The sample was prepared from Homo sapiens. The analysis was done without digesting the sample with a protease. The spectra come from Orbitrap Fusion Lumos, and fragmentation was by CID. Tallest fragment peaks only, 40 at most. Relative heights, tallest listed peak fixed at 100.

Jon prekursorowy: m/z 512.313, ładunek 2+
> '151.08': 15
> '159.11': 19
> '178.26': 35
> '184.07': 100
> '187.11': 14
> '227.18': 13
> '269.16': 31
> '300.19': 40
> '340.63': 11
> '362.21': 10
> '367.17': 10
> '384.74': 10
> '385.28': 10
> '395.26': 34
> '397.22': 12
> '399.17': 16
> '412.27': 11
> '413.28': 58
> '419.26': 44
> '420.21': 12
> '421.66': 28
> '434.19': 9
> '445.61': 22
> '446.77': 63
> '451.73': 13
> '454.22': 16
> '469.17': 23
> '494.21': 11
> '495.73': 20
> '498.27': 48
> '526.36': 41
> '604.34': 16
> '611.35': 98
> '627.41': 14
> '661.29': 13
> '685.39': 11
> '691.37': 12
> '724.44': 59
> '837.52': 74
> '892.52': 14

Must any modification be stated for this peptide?
No.

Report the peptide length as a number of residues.
Residues: 9.

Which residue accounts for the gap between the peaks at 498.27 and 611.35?
The residue mass of leucine or isoleucine (L/I) is 113.08, which matches the gap of 113.08.

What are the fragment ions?
y2 +HL at 269.16; y3 +Q at 397.22; y4 +T at 498.27; y5 +I at 611.35; y6 +L at 724.44; y7 +L at 837.52; y7++ at 419.26; b2 +SV at 187.11; b3 +L at 300.19; b4 +L at 413.28; b5 +I at 526.36; b6 +T at 627.41; b8 +QH at 892.52; b8++ at 446.77; b4-H2O at 395.26; a2 at 159.11; a4 at 385.28; internal LL at 227.18; internal TQH at 367.17

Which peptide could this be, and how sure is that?
#1 SVLLITQHL, 99%

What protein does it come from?
Antigen peptide transporter 1 (TAP1, Q03518), residues 695 to 703.